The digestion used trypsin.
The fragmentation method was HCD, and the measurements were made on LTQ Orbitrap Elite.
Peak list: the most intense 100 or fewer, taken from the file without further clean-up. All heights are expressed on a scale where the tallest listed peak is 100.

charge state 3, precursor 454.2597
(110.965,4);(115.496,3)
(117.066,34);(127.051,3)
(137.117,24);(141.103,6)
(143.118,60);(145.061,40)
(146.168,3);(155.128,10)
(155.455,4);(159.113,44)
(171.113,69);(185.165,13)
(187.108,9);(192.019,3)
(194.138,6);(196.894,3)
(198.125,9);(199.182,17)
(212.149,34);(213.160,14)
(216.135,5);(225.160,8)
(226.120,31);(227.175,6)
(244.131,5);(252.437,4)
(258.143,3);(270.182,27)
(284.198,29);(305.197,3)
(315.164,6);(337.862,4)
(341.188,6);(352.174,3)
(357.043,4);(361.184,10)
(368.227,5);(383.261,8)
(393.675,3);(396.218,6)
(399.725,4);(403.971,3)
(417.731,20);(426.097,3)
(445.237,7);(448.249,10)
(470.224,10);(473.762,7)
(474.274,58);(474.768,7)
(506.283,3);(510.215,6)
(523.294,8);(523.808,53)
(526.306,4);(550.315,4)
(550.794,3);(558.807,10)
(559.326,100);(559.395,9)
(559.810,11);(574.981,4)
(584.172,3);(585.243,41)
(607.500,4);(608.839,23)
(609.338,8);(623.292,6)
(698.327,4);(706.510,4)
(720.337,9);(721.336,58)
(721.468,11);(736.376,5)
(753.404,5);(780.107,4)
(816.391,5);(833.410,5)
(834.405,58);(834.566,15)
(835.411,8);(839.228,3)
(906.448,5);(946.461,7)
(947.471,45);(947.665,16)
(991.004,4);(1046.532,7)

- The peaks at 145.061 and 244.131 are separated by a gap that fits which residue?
  It works out to 99.070, which fits valine (V) (residue mass 99.068).

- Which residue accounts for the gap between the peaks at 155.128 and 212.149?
  The step is 57.021; glycine (G) has residue mass 57.021 and matches it.

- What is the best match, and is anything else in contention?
  1. GSVAVLIK(+8.01)DEEGK(+8.01), probability 0.99

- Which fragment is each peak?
  y10^2 = 559.326 | internal-VA = 171.113 | internal-VA-28 = 143.118 | y8^2 = 474.274 | y9^2 = 523.808 | internal-SV-28 = 159.113 | b2 = 145.061 | a2 = 117.066 | y2 = 212.149 | b3-18 = 226.120 | internal-AVL = 284.198 | internal-VAV = 270.182 | y1-18 = 137.117 | y7^2 = 417.731 | internal-LI-28 = 199.182 | internal-VL = 213.160 | internal-VL-28 = 185.165 | y1 = 155.128 | y6^2 = 361.184 | parent-18^3 = 448.249 | y4 = 470.224 | internal-SV = 187.108 | internal-VAVL = 383.261 | y8^2 M+1 = 474.768 | y3 = 341.188 | b5-18 = 396.218 | y2-18 = 194.138 | b4 = 315.164 | internal-LI = 227.175 | a3 = 216.135 | b3 = 244.131 | y10-18^2 = 550.315 | y6-18^2 = 352.174 | internal-SVA = 258.143 | b2-18 = 127.051